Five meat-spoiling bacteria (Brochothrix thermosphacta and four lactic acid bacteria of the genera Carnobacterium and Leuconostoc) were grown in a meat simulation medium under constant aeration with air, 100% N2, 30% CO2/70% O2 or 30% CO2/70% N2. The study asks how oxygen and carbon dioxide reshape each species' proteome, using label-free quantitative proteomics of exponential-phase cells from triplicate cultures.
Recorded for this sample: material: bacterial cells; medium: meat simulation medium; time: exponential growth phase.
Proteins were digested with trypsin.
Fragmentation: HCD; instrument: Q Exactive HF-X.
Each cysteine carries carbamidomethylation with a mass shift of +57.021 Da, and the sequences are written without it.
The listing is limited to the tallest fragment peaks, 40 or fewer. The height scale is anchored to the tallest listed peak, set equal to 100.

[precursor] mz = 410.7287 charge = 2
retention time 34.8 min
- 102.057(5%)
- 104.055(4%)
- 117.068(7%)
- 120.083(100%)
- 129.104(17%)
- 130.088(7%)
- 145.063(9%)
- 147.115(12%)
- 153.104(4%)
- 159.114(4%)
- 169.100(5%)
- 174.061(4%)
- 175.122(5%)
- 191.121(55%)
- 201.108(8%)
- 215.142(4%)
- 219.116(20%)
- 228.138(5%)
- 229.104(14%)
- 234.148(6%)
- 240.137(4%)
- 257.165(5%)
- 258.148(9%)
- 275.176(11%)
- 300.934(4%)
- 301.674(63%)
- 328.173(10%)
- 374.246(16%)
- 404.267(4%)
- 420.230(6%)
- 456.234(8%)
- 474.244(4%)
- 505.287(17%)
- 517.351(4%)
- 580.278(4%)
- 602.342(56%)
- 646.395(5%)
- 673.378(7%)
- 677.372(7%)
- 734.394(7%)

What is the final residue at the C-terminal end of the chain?
Lysine, written K.

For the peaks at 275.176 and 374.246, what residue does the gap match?
Taking the difference yields 99.070, in agreement with valine (V), residue mass 99.068.

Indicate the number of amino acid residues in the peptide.
The peptide is 7 residues long.

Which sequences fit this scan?
FAPMVQK (firm, 99%)

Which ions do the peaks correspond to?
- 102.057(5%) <unassigned>
- 104.055(4%) <imm. M>
- 117.068(7%) <unassigned>
- 120.083(100%) <imm. F>
- 129.104(17%) <y1-H2O>
- 130.088(7%) <y1-NH3>
- 145.063(9%) <unassigned>
- 147.115(12%) <y1>
- 153.104(4%) <unassigned>
- 159.114(4%) <unassigned>
- 169.100(5%) <internal AP>
- 174.061(4%) <unassigned>
- 175.122(5%) <unassigned>
- 191.121(55%) <a2>
- 201.108(8%) <internal PM-CO>
- 215.142(4%) <unassigned>
- 219.116(20%) <b2>
- 228.138(5%) <internal VQ>
- 229.104(14%) <internal PM>
- 234.148(6%) <unassigned>
- 240.137(4%) <unassigned>
- 257.165(5%) <y2-H2O>
- 258.148(9%) <y2-NH3>
- 275.176(11%) <y2>
- 300.934(4%) <unassigned>
- 301.674(63%) <y5++>
- 328.173(10%) <internal PMV>
- 374.246(16%) <y3>
- 404.267(4%) <unassigned>
- 420.230(6%) <unassigned>
- 456.234(8%) <internal PMVQ>
- 474.244(4%) <unassigned>
- 505.287(17%) <y4>
- 517.351(4%) <unassigned>
- 580.278(4%) <unassigned>
- 602.342(56%) <y5>
- 646.395(5%) <unassigned>
- 673.378(7%) <y6>
- 677.372(7%) <unassigned>
- 734.394(7%) <unassigned>

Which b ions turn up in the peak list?
b2.

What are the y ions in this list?
y1, y2, y3, y4, y5 and y6.